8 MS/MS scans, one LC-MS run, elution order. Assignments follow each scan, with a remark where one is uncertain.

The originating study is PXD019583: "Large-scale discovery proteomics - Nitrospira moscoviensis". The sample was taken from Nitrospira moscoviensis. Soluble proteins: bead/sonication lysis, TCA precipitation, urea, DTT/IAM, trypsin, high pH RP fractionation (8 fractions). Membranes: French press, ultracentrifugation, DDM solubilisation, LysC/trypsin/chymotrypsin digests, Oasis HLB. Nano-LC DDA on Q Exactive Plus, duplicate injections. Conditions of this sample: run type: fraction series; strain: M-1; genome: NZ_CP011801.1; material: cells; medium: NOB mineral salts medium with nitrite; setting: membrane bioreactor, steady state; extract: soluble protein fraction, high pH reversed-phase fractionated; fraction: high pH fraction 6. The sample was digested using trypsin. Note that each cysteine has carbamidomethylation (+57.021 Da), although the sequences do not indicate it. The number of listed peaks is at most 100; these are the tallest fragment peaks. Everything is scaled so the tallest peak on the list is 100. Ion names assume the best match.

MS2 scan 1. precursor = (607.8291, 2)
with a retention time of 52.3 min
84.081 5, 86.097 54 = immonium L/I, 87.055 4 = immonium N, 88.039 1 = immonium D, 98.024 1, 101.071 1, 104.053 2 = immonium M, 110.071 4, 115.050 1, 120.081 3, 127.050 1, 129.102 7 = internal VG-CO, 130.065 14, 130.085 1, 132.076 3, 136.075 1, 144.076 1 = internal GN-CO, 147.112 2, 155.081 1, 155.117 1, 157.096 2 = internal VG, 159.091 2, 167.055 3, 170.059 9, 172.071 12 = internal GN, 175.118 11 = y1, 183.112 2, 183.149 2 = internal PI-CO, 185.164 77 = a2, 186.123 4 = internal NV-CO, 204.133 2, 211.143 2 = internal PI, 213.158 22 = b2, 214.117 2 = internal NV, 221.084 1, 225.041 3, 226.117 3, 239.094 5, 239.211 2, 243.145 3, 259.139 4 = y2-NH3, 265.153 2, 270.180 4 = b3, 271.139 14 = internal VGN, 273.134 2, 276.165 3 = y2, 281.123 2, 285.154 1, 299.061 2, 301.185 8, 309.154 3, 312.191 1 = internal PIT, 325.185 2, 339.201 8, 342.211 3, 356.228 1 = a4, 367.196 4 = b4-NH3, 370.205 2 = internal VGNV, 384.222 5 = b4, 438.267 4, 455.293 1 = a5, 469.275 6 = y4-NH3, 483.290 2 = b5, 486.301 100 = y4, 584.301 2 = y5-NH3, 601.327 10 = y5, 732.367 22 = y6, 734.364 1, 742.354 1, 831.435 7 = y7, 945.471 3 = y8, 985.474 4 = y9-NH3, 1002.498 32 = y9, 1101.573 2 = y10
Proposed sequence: LVGNVMDPITR
Probability correct: 99%
Also possible: none
Modified residues: none
Bonds covered: 9 of 10
Species: Nitrospira moscoviensis

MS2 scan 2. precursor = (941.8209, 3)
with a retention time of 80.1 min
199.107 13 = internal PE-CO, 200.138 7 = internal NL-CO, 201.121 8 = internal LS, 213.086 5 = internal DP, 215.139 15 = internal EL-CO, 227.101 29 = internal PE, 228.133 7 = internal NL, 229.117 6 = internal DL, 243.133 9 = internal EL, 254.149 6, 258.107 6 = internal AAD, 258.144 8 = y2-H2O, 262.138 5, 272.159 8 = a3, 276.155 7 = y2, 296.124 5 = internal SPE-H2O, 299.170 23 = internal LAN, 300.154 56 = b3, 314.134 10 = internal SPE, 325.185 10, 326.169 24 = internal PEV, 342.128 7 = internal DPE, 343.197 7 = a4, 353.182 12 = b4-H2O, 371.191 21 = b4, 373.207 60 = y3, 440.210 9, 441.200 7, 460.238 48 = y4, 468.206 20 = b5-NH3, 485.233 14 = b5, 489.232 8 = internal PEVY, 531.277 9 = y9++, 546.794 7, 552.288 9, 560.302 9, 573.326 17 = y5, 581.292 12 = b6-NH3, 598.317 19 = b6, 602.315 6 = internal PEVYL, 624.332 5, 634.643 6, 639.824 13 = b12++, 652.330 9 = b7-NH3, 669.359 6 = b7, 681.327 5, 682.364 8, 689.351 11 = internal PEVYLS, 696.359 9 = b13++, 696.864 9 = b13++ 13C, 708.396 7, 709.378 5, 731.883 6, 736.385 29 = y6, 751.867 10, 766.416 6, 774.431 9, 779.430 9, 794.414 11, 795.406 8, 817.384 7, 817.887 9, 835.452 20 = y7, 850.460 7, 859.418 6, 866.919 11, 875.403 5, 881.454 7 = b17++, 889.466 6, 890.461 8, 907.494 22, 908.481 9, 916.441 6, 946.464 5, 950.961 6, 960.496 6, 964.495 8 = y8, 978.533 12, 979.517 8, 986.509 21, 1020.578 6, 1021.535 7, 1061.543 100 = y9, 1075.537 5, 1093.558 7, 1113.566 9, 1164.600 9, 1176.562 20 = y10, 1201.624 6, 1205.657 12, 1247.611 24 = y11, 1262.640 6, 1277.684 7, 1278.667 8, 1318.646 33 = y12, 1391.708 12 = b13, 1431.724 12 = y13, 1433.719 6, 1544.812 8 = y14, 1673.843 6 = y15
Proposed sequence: ADLANLAQSHKELLAADPEVYLSPEK with an M+1 precursor
Probability correct: 99%
Also possible: none
Modified residues: none
Bonds covered: 19 of 25
Species: Nitrospira moscoviensis

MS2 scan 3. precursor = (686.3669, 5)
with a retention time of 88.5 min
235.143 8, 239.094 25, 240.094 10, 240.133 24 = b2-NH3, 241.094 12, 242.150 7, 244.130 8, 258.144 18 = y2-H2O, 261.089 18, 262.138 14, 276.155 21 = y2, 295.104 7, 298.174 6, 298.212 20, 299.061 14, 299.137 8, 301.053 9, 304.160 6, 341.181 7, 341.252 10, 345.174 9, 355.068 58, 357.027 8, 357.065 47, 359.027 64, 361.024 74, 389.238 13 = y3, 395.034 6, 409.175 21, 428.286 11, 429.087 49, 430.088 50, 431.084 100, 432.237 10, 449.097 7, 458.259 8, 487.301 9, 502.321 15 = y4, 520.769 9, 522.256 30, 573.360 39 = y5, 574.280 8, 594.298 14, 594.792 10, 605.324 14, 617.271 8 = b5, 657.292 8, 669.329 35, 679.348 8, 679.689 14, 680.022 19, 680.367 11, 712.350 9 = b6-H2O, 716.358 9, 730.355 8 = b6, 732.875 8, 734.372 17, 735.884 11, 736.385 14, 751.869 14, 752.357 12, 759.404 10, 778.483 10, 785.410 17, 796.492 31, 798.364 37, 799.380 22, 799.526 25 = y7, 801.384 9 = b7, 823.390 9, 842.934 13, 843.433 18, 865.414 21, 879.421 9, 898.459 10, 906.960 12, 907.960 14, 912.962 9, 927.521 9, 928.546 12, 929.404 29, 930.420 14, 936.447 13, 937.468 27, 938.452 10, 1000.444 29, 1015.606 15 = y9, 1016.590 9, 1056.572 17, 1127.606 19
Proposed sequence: QKACELAGIYVDDHKLPAATTQSELLALIEK with an M+2 precursor
Probability correct: 90%
Also possible: none
Modified residues: only the fixed ones
Bonds covered: 9 of 30
Species: Nitrospira moscoviensis

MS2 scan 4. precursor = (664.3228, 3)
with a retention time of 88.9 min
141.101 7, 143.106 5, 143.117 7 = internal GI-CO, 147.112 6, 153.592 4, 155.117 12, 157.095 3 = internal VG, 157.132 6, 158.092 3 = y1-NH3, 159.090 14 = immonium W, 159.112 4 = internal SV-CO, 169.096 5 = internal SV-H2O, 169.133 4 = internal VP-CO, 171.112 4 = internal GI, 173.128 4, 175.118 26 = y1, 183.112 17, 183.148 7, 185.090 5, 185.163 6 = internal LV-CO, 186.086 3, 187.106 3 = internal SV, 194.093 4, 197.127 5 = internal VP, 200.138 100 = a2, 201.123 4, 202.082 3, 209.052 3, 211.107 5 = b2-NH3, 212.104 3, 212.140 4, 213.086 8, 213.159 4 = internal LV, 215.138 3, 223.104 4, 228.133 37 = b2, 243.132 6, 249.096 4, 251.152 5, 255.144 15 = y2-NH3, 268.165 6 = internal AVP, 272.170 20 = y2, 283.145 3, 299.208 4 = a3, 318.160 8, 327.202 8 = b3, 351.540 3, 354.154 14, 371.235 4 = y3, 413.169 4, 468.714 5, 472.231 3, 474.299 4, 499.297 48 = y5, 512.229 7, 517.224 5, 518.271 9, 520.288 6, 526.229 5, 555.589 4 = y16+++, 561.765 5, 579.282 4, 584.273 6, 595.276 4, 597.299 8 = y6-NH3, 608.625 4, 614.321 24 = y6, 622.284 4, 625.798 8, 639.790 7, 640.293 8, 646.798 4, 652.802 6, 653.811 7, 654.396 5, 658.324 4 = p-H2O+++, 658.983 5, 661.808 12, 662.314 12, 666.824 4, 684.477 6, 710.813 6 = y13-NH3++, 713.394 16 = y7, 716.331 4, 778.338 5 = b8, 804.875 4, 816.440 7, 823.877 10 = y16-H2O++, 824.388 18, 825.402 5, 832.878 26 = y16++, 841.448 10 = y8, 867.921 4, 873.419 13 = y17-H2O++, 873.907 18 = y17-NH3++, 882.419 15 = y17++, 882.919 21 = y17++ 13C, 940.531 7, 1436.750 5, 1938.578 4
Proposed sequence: NLVGGIDAWSVQVDGAVPR with a calcium ion in place of two protons (+37.947 Da) (unlocalised)
Probability correct: 90%
Also possible: none
Species: Nitrospira moscoviensis

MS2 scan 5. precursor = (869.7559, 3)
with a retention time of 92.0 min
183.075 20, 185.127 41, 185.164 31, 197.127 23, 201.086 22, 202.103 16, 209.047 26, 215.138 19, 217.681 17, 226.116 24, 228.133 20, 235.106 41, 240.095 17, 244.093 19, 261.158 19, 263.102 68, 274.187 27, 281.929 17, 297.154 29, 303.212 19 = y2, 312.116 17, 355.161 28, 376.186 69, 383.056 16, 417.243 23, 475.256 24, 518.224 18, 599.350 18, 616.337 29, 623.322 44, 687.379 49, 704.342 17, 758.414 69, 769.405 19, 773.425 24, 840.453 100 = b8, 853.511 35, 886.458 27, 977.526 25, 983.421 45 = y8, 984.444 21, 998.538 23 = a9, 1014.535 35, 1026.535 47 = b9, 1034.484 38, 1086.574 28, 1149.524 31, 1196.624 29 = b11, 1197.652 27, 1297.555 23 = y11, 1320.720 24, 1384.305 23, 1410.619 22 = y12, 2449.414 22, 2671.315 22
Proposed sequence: RVAEEALAWLGIDQAGFDDMDRK with an M+1 precursor
Probability correct: 90%
Also possible: none
Modified residues: none
Bonds covered: 6 of 22
Species: Nitrospira moscoviensis

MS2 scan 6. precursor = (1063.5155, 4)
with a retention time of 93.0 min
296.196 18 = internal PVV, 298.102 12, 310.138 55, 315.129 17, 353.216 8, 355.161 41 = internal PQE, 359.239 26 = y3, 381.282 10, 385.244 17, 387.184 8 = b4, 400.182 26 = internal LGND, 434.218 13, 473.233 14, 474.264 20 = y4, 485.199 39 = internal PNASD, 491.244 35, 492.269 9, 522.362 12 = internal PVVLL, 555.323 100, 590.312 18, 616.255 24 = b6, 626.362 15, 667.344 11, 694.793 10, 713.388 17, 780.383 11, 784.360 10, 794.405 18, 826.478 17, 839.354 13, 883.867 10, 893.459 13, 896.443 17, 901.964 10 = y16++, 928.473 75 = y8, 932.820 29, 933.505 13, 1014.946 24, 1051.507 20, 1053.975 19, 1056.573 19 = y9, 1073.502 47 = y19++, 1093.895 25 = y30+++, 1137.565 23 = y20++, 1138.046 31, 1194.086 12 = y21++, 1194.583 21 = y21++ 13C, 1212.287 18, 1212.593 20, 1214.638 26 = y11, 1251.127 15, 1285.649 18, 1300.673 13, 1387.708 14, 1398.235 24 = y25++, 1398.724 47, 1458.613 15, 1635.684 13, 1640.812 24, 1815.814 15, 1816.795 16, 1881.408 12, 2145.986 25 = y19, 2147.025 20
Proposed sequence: SELGNDPQEPNASDPVVLLKPMDEWTTAGTKPELDDAIR with an M+2 precursor
Probability correct: 45%
Also possible: SELGNDPQEPN[Deamidated]ASDPVVLLKPMDEWTTAGTKPELDDAIR with an M+1 precursor, 40%; something unlisted, 15%
Species: Nitrospira moscoviensis

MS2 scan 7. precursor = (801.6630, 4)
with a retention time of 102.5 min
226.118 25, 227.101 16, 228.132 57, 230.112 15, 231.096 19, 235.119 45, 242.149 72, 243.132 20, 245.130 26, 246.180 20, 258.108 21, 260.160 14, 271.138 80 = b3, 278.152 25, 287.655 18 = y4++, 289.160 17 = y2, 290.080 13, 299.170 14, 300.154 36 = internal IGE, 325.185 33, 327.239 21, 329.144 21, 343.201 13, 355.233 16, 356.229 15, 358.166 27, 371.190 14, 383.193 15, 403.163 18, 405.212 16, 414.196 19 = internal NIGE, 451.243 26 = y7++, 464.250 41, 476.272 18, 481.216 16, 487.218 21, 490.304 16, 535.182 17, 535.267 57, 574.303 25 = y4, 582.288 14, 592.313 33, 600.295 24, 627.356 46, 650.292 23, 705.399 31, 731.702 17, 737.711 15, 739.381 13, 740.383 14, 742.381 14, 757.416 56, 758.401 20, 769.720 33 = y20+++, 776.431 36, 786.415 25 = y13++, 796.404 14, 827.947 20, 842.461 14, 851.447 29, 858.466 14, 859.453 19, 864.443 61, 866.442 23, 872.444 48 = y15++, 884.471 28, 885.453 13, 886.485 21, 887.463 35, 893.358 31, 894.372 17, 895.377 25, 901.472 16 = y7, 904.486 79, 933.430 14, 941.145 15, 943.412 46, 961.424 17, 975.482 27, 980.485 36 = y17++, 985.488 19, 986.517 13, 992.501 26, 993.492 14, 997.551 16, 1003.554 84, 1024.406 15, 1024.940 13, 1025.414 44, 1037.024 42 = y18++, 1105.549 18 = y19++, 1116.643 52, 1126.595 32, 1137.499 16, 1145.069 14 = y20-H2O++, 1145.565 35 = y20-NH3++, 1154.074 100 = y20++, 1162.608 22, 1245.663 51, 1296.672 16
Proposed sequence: GVNIGEINVPHLTDGDIESLLDVLDRENR with an M+1 precursor
Probability correct: 85%
Also possible: something unlisted, 15%
Modified residues: none
Bonds covered: 10 of 28
Species: Nitrospira moscoviensis

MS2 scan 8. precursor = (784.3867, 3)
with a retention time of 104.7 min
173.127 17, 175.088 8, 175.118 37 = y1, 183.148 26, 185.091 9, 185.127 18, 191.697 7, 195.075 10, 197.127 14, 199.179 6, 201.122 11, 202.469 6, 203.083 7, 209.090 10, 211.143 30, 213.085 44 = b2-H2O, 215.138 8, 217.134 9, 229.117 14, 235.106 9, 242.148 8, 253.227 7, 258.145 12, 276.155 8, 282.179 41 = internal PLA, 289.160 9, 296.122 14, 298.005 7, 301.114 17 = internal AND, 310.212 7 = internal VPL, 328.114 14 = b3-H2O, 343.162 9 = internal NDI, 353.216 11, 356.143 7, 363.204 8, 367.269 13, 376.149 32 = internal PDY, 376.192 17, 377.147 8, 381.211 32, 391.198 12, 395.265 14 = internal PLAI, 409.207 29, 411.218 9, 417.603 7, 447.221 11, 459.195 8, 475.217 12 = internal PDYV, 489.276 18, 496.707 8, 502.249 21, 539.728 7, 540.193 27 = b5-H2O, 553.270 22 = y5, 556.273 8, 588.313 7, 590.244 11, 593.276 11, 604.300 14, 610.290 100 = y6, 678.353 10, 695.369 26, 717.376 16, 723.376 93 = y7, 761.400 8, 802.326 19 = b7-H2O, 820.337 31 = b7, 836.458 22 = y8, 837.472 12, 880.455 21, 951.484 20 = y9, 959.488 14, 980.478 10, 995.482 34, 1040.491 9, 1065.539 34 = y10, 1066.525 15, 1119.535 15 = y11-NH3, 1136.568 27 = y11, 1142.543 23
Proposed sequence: ETDPDYVPLAIANDILGGSSFR with an M+1 precursor
Probability correct: 90%
Also possible: none
Modified residues: none
Bonds covered: 9 of 21
Species: Nitrospira moscoviensis